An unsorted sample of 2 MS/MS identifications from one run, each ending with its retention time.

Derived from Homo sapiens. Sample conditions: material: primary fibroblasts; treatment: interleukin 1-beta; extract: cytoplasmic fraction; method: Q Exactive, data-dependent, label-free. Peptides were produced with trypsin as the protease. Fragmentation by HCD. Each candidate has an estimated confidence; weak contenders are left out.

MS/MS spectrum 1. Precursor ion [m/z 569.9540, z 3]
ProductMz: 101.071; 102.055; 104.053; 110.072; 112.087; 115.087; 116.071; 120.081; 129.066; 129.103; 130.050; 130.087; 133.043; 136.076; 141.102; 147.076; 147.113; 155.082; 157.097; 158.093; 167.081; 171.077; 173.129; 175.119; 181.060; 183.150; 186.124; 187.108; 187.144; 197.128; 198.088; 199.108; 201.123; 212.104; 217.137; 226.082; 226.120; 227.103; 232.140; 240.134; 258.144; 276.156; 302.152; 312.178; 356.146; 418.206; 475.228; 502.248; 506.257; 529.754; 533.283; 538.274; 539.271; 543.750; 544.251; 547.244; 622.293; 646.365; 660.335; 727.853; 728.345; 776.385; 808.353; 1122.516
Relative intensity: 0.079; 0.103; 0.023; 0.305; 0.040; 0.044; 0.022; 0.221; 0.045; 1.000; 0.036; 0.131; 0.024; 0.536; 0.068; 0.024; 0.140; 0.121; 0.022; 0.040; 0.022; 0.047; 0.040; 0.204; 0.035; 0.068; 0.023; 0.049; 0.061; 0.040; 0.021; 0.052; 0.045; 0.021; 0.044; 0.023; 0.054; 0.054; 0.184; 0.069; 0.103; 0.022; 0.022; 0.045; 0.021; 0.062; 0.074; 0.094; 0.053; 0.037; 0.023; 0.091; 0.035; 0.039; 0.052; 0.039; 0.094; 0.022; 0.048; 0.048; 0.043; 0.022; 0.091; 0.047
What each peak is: imm. E at 102.06, imm. R-NH3 at 112.09, imm. F at 120.08, a2 at 129.10, b2 at 157.10, y1-NH3 at 158.09, y1 at 175.12, y2 at 232.14, int. PGF at 302.15, y4 at 418.21, y5 at 475.23, y6 at 622.29, y14++ at 727.85, y15++ at 776.39, y8 at 808.35, y11 at 1122.52
Best match: GVPGFKGEKGEFGADGR
How sure: almost certain, 99%
RT: 24.5 min

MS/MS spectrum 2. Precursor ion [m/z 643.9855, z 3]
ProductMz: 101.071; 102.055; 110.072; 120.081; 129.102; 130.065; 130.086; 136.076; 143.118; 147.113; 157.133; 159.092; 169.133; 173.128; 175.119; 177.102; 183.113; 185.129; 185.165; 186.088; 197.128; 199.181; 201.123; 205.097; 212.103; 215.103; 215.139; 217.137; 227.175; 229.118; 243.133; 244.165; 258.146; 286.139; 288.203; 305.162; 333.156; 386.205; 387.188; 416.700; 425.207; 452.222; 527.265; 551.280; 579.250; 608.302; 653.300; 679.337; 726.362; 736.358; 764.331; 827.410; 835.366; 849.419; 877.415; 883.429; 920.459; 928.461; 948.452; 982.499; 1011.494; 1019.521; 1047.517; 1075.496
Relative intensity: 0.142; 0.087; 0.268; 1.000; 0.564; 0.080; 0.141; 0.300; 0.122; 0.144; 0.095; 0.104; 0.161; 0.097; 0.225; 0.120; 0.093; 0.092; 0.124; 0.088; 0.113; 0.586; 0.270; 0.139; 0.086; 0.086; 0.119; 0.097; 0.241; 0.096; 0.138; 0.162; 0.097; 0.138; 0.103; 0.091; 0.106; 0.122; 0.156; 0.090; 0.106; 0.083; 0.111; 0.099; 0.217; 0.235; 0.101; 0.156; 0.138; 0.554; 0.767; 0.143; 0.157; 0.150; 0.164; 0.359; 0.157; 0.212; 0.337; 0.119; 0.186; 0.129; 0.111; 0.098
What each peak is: imm. Q at 101.07, imm. E at 102.06, imm. F at 120.08, y1-H2O at 129.10, y1-NH3 at 130.09, imm. Y at 136.08, y1 at 147.11, int. IA-CO at 157.13, int. FG-CO at 177.10, int. IA at 185.13, int. GQ at 186.09, int. FG at 205.10, y2-H2O at 258.15, int. GFQ at 333.16, y3-H2O at 386.21, y3-NH3 at 387.19, y10++ at 527.27, y4 at 551.28, b5 at 579.25, y5 at 608.30, y6 at 679.34, y7 at 736.36, b7 at 764.33, a8 at 849.42, b8 at 877.42, y8 at 883.43, a9 at 920.46, y17-NH3++ at 928.46, b9 at 948.45, y9 at 982.50, a10 at 1019.52, b10 at 1047.52
Best match: GSRYDGQIAVFGAGFQEK
How sure: almost certain, 99%
RT: 106.7 min